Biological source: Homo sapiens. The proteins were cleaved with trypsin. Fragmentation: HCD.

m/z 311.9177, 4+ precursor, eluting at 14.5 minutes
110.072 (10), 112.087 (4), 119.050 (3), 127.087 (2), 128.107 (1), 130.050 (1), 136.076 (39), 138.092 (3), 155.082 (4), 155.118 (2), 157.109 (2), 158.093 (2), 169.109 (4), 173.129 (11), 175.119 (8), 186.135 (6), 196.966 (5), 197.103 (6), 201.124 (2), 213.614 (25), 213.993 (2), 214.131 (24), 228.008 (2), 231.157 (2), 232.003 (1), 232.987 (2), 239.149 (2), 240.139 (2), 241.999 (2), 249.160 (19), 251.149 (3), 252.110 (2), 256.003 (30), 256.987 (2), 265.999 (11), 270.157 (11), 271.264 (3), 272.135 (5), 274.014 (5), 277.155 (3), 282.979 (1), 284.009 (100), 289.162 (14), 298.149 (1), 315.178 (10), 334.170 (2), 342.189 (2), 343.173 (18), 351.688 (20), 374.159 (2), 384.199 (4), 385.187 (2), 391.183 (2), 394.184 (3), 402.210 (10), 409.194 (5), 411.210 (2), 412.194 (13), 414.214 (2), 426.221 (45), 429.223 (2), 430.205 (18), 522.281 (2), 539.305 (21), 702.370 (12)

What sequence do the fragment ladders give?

Charge 4+ and m/z 311.9177 put the neutral mass of the precursor at 1243.642 Da.

The y series goes from the C-terminus, and its starting value is water plus a proton (19.018):
y1 175.119: +156.101 = R
y2 289.162: +114.043 = N
y3 426.221: +137.059 = H
y4 539.305: +113.084 = L/I
y5 702.370: +163.065 = Y
Step from the last y ion to MH+: 542.28 = a stretch that the mass alone does not identify

With a proton (1.007) as the starting point, the b ladder from the N-terminus reads:
b2 214.131: +213.124 = possibly G + R, or N + V
b3 343.173: +129.042 = E
b4 430.205: +87.032 = S

Across the two ladders, b 430.205 to the complement of y 702.370: 113.08 = L/I

That gives <213.124>ESLYLHNR; these steps do not settle the rest. L stands for leucine or isoleucine, which have the same mass.

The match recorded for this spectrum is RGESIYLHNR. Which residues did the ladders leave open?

Gap 213.124 -> RG (213.123)
Calculated mass 1243.642 Da; observed 1243.642 Da.

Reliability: almost certain, 99%
Explained peaks: {"imm(H)": 110.072, "imm(R-NH3)": 112.087, "imm(Y)": 136.076, "y1-H2O": 157.109, "y1-NH3": 158.093, "int. SI-CO": 173.129, "y1": 175.119, "a2": 186.135, "b2-NH3": 197.103, "int. SI": 201.124, "y3^2+": 213.614, "b2": 214.131, "int. IY-CO": 249.160, "int. LH": 251.149, "int. HN": 252.110, "y4^2+": 270.157, "y2-NH3": 272.135, "int. IY": 277.155, "y2": 289.162, "a3": 315.178, "b3": 343.173, "y5^2+": 351.688, "a4": 402.210, "y3-NH3": 409.194, "b4-H2O": 412.194, "int. YLH": 414.214, "y3": 426.221, "b4": 430.205, "y4-NH3": 522.281, "y4": 539.305, "y5": 702.370}